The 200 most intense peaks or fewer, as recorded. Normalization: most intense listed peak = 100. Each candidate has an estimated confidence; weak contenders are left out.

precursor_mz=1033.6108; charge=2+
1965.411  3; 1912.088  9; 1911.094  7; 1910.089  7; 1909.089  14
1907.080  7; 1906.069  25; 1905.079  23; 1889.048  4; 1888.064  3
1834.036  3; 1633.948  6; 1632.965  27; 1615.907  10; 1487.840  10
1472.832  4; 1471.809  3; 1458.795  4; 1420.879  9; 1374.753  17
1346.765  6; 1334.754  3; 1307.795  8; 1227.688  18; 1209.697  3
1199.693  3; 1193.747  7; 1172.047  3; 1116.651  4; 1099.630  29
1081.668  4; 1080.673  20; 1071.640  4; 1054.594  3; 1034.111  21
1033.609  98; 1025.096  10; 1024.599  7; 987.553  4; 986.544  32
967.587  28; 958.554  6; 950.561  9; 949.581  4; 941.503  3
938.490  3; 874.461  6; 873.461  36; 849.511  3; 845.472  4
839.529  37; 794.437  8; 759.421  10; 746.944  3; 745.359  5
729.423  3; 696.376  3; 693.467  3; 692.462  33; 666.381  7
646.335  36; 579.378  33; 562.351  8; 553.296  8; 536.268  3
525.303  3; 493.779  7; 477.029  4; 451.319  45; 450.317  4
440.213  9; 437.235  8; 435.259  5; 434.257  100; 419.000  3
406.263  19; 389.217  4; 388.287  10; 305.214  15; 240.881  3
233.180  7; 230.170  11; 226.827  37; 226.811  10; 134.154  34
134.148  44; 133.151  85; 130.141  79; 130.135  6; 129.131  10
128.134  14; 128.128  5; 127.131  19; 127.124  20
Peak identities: y(1)+ at 451.319, y(2)+ at 579.378, y(3)+ at 692.462, y(4)+ at 839.529, y(5)+ at 967.587, y(6)+ at 1080.673, y(7)+ at 1193.747, y(8)+ at 1307.795, y(9)+ at 1420.879, y(11)+ at 1632.965, b(1)+ at 434.257, b(3)+ at 646.335, b(4)+ at 759.421, b(5)+ at 873.461, b(6)+ at 986.544, b(7)+ at 1099.630, b(8)+ at 1227.688, b(9)+ at 1374.753, b(10)+ at 1487.840, b(11)+ at 1615.907, y(2)-NH3+ at 562.351, y(5)-NH3+ at 950.561, a(1)+ at 406.263, a(5)+ at 845.472, a(6)+ at 958.554, a(7)+ at 1071.640, a(8)+ at 1199.693, a(9)+ at 1346.765, parent-H2O++ at 1024.599, parent-NH3++ at 1025.096, parent++ at 1033.609, int. LQF at 389.217, int. PDLN at 440.213, int. PDLNL at 553.296, int. PDLNLL at 666.381, whole tag at 305.214, reporter at 127.124, reporter at 127.131, reporter at 128.128, reporter at 128.134, reporter at 129.131, reporter at 130.135, reporter at 130.141, reporter at 133.151, reporter at 134.148, reporter at 134.154, b(1)+ isotope at 435.259, y(3)+ isotope at 693.467, b(5)+ isotope at 874.461, b(6)+ isotope at 987.553, parent++ isotope at 1034.111, y(6)+ isotope at 1081.668
Matches:
* [TMTpro]-EPDLNLLQFLQK[TMTpro], almost certain
Elemental formula: C83[13C]14H158N18[15N]4O26 | Mass error: +0.1 ppm | Matched intensity: 80% | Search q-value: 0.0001 | Order taken from the database: P2-D3

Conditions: Cleaved with trypsin. The instrument was Orbitrap Fusion Lumos.